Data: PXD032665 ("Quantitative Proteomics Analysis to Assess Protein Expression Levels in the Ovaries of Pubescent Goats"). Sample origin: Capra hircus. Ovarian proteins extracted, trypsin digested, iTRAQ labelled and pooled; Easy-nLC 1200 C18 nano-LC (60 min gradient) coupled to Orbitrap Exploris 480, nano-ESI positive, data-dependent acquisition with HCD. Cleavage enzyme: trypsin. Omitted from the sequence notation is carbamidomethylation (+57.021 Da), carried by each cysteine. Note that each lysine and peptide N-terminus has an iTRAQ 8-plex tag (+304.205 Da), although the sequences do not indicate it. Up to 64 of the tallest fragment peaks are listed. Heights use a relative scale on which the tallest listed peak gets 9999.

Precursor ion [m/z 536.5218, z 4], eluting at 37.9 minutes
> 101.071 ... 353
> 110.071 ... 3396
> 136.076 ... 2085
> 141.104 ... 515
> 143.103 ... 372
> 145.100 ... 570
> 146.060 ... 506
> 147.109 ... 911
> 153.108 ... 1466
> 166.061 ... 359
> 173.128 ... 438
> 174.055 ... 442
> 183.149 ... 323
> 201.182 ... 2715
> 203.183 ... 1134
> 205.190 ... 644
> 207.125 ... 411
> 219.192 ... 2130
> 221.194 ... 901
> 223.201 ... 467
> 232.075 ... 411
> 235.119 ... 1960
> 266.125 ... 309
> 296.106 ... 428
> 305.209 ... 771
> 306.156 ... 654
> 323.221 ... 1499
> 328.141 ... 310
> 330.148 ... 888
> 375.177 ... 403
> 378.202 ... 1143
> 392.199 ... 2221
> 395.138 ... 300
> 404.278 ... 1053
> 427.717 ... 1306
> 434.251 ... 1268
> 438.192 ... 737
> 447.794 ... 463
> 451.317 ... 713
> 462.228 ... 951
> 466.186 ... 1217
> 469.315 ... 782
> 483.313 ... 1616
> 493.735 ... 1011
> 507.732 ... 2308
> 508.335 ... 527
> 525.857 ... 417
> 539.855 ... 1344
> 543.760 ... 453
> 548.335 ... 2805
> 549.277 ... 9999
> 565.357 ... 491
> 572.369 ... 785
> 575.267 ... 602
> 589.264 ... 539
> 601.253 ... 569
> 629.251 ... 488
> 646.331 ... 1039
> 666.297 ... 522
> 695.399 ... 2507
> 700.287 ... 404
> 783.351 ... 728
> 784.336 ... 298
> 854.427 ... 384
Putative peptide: EDPHACYATVFD(-h2o)K 90%
Precursor error: -3.9 ppm | Cleavages seen: 10 of 12 | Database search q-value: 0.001 | Observed mass: 2142.058 Da | Residues the ladder does not order: A8-V10
Peaks accounted for: 110.071 [imm. H], 136.076 [imm. Y], 207.125 [int(PH-CO)], 232.075 [int(AC)], 235.119 [int(PH)], 305.209 [cleaved tag], 306.156 [int(PHA)], 392.199 [b4++], 395.138 [int(ACY)], 427.717 [b5++], 434.251 [b1+], 451.317 [y1+], 466.186 [int(PHAC)], 507.732 [b6++], 548.335 [y2+], 549.277 [b2+], 589.264 [b7++], 629.251 [int(PHACY)], 646.331 [b3+], 666.297 [b9-H2O++], 695.399 [y3+], 700.287 [int(PHACYA)], 854.427 [b5+]